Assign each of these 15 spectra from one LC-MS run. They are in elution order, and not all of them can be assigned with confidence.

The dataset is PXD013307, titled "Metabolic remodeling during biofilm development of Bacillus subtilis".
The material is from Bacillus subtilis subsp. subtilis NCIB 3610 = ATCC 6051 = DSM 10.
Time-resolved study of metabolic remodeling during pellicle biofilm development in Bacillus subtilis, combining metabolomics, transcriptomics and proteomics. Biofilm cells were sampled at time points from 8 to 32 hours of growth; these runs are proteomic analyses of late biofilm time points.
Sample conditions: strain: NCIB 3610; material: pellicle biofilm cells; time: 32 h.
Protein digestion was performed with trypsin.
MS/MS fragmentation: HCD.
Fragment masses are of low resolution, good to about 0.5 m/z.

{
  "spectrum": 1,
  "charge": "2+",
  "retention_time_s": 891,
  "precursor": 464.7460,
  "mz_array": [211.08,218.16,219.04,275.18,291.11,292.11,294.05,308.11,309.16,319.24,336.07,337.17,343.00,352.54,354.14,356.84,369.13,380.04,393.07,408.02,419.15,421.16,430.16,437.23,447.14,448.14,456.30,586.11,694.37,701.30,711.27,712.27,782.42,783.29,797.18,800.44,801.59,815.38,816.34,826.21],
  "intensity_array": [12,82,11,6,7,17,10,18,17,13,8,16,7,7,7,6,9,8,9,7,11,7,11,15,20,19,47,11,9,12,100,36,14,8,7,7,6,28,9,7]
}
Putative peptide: LNDRPDAK
Chance of being right: 99%
Explained peaks: y2 at 218.16 | y4 at 430.16 | y6 at 701.30 | y7 at 815.38 | b3 at 343.00 | b6 at 711.27 | b7 at 782.42 | b2-NH3 at 211.08 | b6 13C at 712.27 | b7 13C at 783.29 | y7 13C at 816.34

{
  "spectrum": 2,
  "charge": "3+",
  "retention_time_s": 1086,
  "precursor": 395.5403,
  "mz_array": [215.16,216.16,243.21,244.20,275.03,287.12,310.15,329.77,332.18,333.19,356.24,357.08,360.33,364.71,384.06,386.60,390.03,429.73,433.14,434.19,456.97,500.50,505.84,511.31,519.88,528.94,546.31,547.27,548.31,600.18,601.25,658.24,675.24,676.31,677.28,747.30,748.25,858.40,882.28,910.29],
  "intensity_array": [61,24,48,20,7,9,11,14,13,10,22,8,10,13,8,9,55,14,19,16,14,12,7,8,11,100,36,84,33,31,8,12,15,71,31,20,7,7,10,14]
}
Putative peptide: KGSSRPDFYK
Chance of being right: 99%
Explained peaks: y2 at 310.15 | y7++ at 456.97 | y8++ at 500.50 | y9++ at 528.94 | b4 at 360.33 | b7++ at 364.71 | b8-NH3 at 858.40 | a4 at 332.18 | b9++ or y9-H2O++ at 519.88

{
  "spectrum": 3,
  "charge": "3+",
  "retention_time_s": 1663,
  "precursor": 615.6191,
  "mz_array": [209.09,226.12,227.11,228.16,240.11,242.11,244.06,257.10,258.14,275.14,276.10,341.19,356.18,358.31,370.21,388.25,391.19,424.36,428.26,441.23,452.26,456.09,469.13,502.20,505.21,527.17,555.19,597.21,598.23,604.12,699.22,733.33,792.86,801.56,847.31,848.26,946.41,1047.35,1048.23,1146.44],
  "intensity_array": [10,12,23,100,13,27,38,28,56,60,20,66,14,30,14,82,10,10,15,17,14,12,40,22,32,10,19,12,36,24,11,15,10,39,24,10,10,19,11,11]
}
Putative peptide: DQGFNHVTVNEVNDEK
Chance of being right: 99%
Explained peaks: y2 at 276.10 | y3 at 391.19 | y4 at 505.21 | y5 at 604.12 | y6 at 733.33 | y7 at 847.31 | y7++ at 424.36 | y8 at 946.41 | y9 at 1047.35 | y10 at 1146.44 | y14++ at 801.56 | b2 at 244.06 | b6 at 699.22 | y2-H2O at 258.14 | b2-H2O at 226.12 | b2-NH3 at 227.11 | b8-H2O++ at 441.23 | y14-NH3++ or y14-H2O++ at 792.86 | y7 13C at 848.26 | y9 13C at 1048.23

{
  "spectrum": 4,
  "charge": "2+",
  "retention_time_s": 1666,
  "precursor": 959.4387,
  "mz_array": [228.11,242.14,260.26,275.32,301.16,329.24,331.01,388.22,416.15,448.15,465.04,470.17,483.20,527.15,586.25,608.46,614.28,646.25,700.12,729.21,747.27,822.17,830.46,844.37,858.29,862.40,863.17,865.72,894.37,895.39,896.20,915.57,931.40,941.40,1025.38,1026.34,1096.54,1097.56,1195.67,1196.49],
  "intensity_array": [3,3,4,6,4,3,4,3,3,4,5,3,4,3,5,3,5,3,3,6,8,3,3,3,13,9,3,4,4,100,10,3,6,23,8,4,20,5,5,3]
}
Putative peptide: STGEGMC[Carbamidomethyl]VAYDSNSALKK
Chance of being right: 99%
Explained peaks: y2 at 275.32 | y3 at 388.22 | y7 at 747.27 | y8 at 862.40 | y9 at 1025.38 | y10 at 1096.54 | y11 at 1195.67 | b8 at 822.17 | y8-H2O at 844.37 | b3-H2O at 228.11 | y9 13C at 1026.34 | y10 13C at 1097.56 | y11 13C at 1196.49

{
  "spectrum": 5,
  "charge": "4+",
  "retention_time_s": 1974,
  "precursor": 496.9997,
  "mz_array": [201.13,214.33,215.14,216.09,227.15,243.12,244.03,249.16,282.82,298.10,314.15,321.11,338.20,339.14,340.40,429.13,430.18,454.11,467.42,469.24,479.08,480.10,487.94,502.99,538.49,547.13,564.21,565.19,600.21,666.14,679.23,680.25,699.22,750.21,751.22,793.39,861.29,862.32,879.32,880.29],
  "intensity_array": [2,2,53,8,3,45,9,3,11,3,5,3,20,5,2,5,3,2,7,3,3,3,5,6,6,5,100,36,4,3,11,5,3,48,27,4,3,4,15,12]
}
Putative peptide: YLNDQEFAAAYVSTHKK
Chance of being right: 90%
Explained peaks: y5 at 600.21 | y8++ at 467.42 | y9++ at 502.99 | y10++ at 538.49 | a2 at 249.16

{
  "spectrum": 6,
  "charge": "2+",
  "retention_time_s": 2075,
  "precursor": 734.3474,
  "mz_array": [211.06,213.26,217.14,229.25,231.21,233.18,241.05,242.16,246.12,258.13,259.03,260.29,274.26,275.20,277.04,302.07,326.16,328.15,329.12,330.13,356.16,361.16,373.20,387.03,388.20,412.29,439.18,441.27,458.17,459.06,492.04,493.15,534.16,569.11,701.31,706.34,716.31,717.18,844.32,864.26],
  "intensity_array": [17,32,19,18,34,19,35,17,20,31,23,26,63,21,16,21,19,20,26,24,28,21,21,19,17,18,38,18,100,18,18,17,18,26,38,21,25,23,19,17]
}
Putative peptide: EEDTEYEQAILK
Chance of being right: 90%
Explained peaks: y2 at 260.29 | y3 at 373.20 | y6 at 701.31 | y7 at 864.26 | b2-H2O at 241.05 | a2 at 231.21 | b3-H2O or y3-NH3 at 356.16

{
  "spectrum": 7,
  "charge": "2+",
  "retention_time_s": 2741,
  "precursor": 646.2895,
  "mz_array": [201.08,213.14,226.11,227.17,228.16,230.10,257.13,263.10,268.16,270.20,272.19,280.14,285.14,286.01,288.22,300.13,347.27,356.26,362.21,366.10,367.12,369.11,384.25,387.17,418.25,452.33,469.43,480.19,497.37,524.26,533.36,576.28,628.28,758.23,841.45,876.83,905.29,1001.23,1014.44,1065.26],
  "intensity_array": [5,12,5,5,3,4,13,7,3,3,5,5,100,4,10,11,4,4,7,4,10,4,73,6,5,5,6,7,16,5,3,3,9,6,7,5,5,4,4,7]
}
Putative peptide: LLC[Carbamidomethyl]FSFDM[Oxidation]DK
Chance of being right: 90%
Explained peaks: y6 at 758.23 | y7 at 905.29 | y8 at 1065.26 | b3 at 387.17 | b3-H2O at 369.11

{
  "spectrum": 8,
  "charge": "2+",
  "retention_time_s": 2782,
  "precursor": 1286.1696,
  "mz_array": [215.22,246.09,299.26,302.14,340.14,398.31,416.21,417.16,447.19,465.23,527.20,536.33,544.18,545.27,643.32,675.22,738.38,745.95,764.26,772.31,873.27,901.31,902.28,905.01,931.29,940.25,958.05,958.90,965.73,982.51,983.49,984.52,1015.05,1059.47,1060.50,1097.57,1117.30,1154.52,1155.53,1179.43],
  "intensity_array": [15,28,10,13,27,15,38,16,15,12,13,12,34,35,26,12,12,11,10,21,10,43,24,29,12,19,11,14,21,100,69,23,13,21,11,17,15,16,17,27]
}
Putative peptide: TISYVEAHGTGTSLGDPIEVQGLVK
Chance of being right: 99%
Explained peaks: y2 at 246.09 | y4 at 416.21 | y5 at 544.18 | y6 at 643.32 | y7 at 772.31 | y9 at 982.51 | y10 at 1097.57 | y11 at 1154.52 | b3 at 302.14 | b4 at 465.23 | b7 at 764.26 | b8 at 901.31 | b10 at 1059.47 | y5-NH3 at 527.20 | b4-H2O at 447.19 | b6-H2O at 675.22 | a8 at 873.27 | y19++ or b9-H2O at 940.25 | b8 13C at 902.28 | y9 13C at 983.49 | b10 13C at 1060.50

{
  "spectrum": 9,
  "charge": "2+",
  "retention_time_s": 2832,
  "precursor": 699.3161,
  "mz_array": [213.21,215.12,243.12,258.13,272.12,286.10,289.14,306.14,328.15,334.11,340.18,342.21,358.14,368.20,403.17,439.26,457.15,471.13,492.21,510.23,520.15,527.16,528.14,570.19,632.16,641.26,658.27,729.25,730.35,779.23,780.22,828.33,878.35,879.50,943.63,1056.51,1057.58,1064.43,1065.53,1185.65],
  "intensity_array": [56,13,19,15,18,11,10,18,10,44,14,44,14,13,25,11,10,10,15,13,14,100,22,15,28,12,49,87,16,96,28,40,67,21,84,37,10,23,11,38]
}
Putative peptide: GEFWVFNDNGGR
Chance of being right: 99%
Explained peaks: y3 at 289.14 | y4 at 403.17 | y6 at 632.16 | y7 at 779.23 | y8 at 878.35 | y9 at 1064.43 | b3 at 334.11 | b4 at 520.15 | y2-NH3 at 215.12 | y3-NH3 at 272.12 | a3 at 306.14 | a4 at 492.21 | y7 13C at 780.22 | y8 13C at 879.50 | y9 13C at 1065.53

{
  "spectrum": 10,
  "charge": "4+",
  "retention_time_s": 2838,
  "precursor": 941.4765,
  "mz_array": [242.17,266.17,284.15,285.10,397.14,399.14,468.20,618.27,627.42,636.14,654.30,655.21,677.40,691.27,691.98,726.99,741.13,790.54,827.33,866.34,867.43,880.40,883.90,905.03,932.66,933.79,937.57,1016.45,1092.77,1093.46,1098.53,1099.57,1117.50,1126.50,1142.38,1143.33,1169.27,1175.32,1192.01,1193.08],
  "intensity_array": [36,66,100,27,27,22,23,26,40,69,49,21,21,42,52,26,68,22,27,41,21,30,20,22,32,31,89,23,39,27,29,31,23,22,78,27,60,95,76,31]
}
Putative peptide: KLTENDLNSTHQVVMINEAVRDELFPDGEALHK
Chance of being right: 90%
Explained peaks: y2 at 284.15 | y3 at 397.14 | y4 at 468.20 | y6 at 654.30 | y8 at 866.34 | y10 at 1126.50 | y19++ at 1092.77 | y20++ at 1142.38 | y21++ at 1192.01 | b2 at 242.17 | b11++ at 627.42 | b12++ at 691.27 | b13++ at 741.13 | b14++ at 790.54 | y2-H2O at 266.17 | b10-H2O at 1098.53 | b11-H2O++ at 618.27 | y6 13C at 655.21 | y8 13C at 867.43

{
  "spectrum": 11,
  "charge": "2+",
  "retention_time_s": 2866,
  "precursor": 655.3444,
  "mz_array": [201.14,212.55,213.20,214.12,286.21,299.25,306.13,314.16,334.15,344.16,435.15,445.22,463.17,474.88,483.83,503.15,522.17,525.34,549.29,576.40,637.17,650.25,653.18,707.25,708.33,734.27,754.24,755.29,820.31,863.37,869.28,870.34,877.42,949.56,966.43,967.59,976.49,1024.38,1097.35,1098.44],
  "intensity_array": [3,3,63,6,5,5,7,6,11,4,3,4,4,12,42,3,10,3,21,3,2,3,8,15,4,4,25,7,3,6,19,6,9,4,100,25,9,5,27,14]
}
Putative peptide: FWIESALGTGTK
Chance of being right: 90%
Explained peaks: y5 at 463.17 | y9 at 863.37 | y10 at 976.49 | b2 at 334.15 | y5-H2O at 445.22 | a2 at 306.13

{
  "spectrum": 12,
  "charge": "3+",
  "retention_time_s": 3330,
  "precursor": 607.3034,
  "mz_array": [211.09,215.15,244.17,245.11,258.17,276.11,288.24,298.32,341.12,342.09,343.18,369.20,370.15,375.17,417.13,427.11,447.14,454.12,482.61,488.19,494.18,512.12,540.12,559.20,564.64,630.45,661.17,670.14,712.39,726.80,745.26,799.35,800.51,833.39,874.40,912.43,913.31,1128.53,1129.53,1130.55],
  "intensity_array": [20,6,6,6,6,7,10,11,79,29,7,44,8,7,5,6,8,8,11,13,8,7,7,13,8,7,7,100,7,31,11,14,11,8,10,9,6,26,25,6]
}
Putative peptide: FNEPMLTIEDAAAEIR
Chance of being right: 90%
Explained peaks: y2 at 288.24 | y3 at 417.13 | y5 at 559.20 | y6 at 630.45 | y7 at 745.26 | y8 at 874.40 | y9++ at 494.18 | b7 at 833.39 | b2-H2O at 244.17 | y4 or b4 at 488.19

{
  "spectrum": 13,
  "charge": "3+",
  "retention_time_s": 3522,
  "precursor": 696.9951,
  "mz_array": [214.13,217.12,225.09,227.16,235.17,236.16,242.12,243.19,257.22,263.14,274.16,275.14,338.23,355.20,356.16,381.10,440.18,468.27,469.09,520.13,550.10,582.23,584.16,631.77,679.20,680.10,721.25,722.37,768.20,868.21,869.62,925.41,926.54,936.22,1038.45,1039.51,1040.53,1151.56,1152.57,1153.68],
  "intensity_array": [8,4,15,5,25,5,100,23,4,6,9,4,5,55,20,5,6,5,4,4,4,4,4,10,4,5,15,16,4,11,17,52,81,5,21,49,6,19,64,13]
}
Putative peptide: DFSEQQFASLAEAFHFSK
Chance of being right: 60%
Explained peaks: y3 at 381.10 | b2 at 263.14 | y2-NH3 at 217.12 | a2 at 235.17 | a8 at 925.41

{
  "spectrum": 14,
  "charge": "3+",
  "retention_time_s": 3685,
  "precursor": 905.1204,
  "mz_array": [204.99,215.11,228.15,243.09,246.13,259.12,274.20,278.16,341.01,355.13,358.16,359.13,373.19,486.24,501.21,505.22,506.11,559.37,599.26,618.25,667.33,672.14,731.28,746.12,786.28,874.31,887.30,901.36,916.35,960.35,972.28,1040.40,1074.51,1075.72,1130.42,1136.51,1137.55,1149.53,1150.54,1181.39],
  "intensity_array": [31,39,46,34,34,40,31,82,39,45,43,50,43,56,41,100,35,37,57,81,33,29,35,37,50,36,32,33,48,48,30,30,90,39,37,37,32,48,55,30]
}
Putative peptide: KPFIIC[Carbamidomethyl]DFDGTITMNDNIINIMK
Chance of being right: 99%
Explained peaks: y2 at 278.16 | y4 at 505.22 | y5 at 618.25 | y6 at 731.28 | y8 at 960.35 | y9 at 1074.51 | b3 at 373.19 | b4 at 486.24 | b5 at 599.26 | b7 at 874.31 | b9 at 1136.51 | b3-H2O at 355.13 | b18-NH3++ at 1040.40 | y4 13C at 506.11 | b9 13C at 1137.55

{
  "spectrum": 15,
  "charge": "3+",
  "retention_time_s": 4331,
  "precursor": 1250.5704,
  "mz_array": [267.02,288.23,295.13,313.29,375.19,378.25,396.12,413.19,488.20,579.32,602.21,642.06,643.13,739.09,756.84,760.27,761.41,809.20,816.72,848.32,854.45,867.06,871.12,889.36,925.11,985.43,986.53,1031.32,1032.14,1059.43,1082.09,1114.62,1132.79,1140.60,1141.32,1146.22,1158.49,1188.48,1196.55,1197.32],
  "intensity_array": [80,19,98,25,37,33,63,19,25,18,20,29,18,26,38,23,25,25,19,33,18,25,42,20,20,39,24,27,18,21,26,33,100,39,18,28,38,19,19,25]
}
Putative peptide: M[Oxidation]FTMDDLNQMDTQTLTDTLGSIFEHSSWIAER
Chance of being right: 99%
Explained peaks: y3 at 375.19 | y4 at 488.20 | y6 at 761.41 | y7 at 848.32 | y8 at 985.43 | y9 at 1114.62 | y14++ at 816.72 | y15++ at 867.06 | y19++ at 1082.09 | y20++ at 1146.22 | y21++ at 1196.55 | b2 at 295.13 | b3 at 396.12 | b5 at 642.06 | b21++ at 1188.48 | b6-H2O at 739.09 | a2 at 267.02 | y8 13C at 986.53